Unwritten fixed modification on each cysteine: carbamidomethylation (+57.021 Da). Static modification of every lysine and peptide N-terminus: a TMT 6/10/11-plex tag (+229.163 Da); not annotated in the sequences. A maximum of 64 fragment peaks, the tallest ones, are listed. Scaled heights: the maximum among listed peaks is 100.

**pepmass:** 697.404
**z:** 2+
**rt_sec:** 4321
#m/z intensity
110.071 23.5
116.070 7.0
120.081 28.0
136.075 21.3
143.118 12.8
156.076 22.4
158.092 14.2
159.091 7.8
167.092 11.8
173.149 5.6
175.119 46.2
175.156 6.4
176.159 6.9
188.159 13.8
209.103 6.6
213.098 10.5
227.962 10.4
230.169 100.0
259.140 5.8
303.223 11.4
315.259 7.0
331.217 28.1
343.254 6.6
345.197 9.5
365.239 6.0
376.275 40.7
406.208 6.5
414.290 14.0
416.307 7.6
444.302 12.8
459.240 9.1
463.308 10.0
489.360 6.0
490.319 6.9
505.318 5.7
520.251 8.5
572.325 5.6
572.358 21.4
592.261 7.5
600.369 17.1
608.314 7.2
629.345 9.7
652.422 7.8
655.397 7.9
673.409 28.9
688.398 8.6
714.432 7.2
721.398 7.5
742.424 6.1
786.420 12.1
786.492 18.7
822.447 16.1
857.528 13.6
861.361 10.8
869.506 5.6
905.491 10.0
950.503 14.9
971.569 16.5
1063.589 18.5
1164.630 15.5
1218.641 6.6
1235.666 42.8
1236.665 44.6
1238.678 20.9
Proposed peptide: TLQTLANFTR
Assignment confidence: 0.99
PTMs: only the fixed ones
Chemical formula: C59[13C]4H105N16[15N]O18
Share of listed intensity explained: 46%
Bond coverage: 8 of 9
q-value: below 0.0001
Order not fixed by the main ion series: F8-T9
Interpreted peaks: F immonium (120.081), y1-NH3 (158.092), y1 (175.119), intact tag (230.169), y2-NH3 (259.140), a1 (303.223), b1 (331.217), y3-NH3 (406.208), a2 (416.307), b2 (444.302), y4-NH3 (520.251), b3 (572.358), y5 (608.314), b4-H2O (655.397), b4 (673.409), precursor-H2O++ (688.398), y6 (721.398), b5 (786.492), y7 (822.447), b6 (857.528), y8 (950.503), b7 (971.569), y9 (1063.589)

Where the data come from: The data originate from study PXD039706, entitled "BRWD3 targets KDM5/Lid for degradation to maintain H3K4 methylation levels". The sample was taken from Drosophila melanogaster. The study asks how the Cul4-DDB1 substrate receptor BRWD3 controls H3K4 methylation in Drosophila. Anti-HA immunoprecipitates from embryos expressing BRWD3-HA and from Oregon-R control embryos (three biological replicates each) were TMT-labelled, pooled and analysed together to find BRWD3 interactors. Sample conditions: material: embryos; time: 18-24 h after egg laying; extract: anti-HA immunoprecipitation; mixed conditions: BRWD3-HA IP and Oregon-R control IP, 3 replicates each. Proteins were proteolysed with trypsin. The instrument in this experiment was Orbitrap Fusion; ions were fragmented by HCD.